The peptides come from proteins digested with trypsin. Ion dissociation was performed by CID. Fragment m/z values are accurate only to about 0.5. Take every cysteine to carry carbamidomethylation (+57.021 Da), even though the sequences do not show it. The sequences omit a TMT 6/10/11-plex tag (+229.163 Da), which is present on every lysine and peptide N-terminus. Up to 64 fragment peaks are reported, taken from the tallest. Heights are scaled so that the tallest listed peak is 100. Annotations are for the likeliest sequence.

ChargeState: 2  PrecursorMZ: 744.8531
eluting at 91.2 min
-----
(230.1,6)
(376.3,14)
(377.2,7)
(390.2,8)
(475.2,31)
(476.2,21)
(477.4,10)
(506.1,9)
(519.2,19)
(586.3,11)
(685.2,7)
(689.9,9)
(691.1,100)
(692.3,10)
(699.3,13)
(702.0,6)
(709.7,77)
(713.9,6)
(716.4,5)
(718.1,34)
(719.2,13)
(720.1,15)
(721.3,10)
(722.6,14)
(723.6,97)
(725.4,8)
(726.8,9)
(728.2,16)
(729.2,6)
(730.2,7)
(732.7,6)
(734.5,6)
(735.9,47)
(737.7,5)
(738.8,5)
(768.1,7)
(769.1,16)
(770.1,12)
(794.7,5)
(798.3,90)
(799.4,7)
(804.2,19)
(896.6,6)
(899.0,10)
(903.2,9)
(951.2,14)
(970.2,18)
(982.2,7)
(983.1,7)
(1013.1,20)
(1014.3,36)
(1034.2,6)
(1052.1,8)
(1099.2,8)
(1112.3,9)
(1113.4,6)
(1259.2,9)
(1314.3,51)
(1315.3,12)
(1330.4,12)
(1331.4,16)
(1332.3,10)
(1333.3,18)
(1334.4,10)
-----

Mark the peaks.
390.2 -> b1; 519.2 -> b2; 685.2 -> y5; 691.1 -> b4; 735.9 -> precursor-H2O(2+); 798.3 -> y6; 799.4 -> y6 13C; 804.2 -> b5; 951.2 -> b6; 970.2 -> y8; 1034.2 -> b7-H2O; 1052.1 -> b7; 1099.2 -> y9; 1314.3 -> b9; 1315.3 -> b9 13C

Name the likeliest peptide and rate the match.
#1 CEGDIFTFDR - 0.99

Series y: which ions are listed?
y5, y6, y8 and y9.